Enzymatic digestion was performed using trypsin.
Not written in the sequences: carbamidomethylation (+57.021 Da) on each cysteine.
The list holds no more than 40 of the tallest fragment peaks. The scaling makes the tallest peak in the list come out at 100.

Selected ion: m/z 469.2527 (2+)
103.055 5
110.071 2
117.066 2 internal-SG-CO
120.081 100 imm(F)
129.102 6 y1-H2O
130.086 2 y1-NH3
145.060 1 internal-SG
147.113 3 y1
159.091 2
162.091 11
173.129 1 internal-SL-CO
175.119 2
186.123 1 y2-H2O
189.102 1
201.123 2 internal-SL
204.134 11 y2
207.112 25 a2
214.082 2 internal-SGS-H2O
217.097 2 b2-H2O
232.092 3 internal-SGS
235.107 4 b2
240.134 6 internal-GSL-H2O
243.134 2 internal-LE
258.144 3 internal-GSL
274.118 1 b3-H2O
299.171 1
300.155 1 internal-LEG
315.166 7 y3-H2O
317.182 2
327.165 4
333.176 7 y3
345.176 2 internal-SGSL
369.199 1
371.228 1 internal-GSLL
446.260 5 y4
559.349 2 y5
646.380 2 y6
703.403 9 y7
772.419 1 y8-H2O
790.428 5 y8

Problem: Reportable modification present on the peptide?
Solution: No.

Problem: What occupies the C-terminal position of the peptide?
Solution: Residue: lysine (K).

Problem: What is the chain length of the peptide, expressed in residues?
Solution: Length: 9 residues.

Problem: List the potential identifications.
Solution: FSGSLLEGK
Match probability: 0.99

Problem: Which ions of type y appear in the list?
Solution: y1, y2, y3, y4, y5, y6, y7 and y8.

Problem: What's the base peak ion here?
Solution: That peak, m/z 120.081, is imm(F): the immonium ion of phenylalanine.

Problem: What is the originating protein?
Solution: Productively rearranged V-lambda-1 (A2NB72), residues 83 to 91; number of other genes with the same peptide: 4.

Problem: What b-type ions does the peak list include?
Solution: b2.